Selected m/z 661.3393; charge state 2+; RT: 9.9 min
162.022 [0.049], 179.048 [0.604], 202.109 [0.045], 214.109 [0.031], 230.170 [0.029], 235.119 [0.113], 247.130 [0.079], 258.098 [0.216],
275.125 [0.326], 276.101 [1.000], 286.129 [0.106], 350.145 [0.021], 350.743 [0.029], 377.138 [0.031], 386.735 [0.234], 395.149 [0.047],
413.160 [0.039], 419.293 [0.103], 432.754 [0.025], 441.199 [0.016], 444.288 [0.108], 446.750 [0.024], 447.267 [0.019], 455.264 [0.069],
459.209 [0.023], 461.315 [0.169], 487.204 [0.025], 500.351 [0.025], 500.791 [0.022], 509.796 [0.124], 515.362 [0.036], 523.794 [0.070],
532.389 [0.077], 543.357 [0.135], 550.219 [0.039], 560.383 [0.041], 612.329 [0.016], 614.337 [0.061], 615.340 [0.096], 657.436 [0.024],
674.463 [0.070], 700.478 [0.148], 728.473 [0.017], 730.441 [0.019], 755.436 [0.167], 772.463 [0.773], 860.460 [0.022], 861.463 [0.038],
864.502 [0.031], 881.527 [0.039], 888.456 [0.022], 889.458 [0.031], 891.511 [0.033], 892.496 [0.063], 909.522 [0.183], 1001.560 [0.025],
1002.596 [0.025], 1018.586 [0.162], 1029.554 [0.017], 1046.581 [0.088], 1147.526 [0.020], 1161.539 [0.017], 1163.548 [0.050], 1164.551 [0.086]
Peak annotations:
276.10 y2
772.46 b4
179.05 y1
275.13 internal HH
386.74 b4²⁺
909.52 b5
461.32 b1
755.44 b4-NH3
1018.59 a6
543.36 b2-NH3
235.12 internal HP
1046.58 b6
247.13 internal HH-CO
532.39 a2
523.79 b6²⁺
455.26 b5²⁺
892.50 b5-NH3
395.15 y3-H2O
560.38 b2
550.22 y4
413.16 y3
881.53 a5
891.51 b5-H2O
487.20 internal PDHH
446.75 b5-NH3²⁺
657.44 b3
350.15 internal PDH
1029.55 b6-NH3
Peptide: (tmtpro)-RVPDHHPC(cam)
Confidence: confident
Mods: a TMTpro tag on the N-terminus and carbamidomethylation on C8
Mass error: -3.1 ppm
Explained intensity: 72%
Bond coverage: 7 of 7
Precursor neutral mass: 1320.664 Da
Order not fixed by the main ion series: none

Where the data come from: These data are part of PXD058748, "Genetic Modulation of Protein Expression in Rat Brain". Material from Rattus norvegicus was analysed. Recorded for this sample: material: whole brain. Proteolytic enzyme: trypsin. The fragmentation method was HCD, and the measurements were made on Orbitrap Fusion.